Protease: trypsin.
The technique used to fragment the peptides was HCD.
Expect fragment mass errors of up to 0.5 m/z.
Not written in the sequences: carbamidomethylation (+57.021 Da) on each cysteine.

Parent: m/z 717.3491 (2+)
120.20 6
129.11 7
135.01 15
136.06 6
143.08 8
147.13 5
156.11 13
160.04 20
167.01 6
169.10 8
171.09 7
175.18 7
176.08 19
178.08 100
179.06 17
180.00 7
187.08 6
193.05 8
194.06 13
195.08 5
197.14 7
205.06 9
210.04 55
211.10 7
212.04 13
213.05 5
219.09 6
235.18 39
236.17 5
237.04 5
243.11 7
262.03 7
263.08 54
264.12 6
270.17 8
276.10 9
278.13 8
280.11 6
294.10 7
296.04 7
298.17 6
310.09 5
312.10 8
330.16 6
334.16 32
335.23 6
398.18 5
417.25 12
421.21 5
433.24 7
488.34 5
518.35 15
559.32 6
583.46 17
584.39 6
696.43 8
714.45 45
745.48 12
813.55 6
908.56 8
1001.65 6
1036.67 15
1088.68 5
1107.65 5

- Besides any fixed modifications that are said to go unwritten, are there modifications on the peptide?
  No, none to report.

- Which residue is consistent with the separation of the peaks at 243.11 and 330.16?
  Observed difference: 87.05. Matching residue: serine (S). Residue mass: 87.03.

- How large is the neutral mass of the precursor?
  Evaluating 2 × (m/z − 1.00728) gives 1432.684 Da.

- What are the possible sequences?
  DFAVSTVPVTSSSH (near certain)

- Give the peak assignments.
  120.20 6 immonium F
129.11 7 n/a
135.01 15 n/a
136.06 6 n/a
143.08 8 n/a
147.13 5 n/a
156.11 13 y1
160.04 20 n/a
167.01 6 n/a
169.10 8 n/a
171.09 7 n/a
175.18 7 n/a
176.08 19 n/a
178.08 100 n/a
179.06 17 n/a
180.00 7 n/a
187.08 6 n/a
193.05 8 n/a
194.06 13 n/a
195.08 5 n/a
197.14 7 n/a
205.06 9 n/a
210.04 55 n/a
211.10 7 n/a
212.04 13 n/a
213.05 5 n/a
219.09 6 n/a
235.18 39 a2
236.17 5 n/a
237.04 5 n/a
243.11 7 y2
262.03 7 n/a
263.08 54 b2
264.12 6 n/a
270.17 8 n/a
276.10 9 n/a
278.13 8 n/a
280.11 6 n/a
294.10 7 n/a
296.04 7 n/a
298.17 6 n/a
310.09 5 n/a
312.10 8 y3-18
330.16 6 y3
334.16 32 b3
335.23 6 n/a
398.18 5 n/a
417.25 12 y4
421.21 5 n/a
433.24 7 b4
488.34 5 n/a
518.35 15 y5
559.32 6 n/a
583.46 17 n/a
584.39 6 n/a
696.43 8 y7-18
714.45 45 y7
745.48 12 n/a
813.55 6 y8
908.56 8 n/a
1001.65 6 y10
1036.67 15 n/a
1088.68 5 n/a
1107.65 5 n/a

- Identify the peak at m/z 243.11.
  It is y2 at m/z 243.11: the last 2 residues (SH), charge 1+.

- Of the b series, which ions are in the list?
  b2, b3 and b4.

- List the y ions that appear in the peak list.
  y1, y2, y3, y4, y5, y7, y8 and y10.

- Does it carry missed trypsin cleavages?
  Count: 0.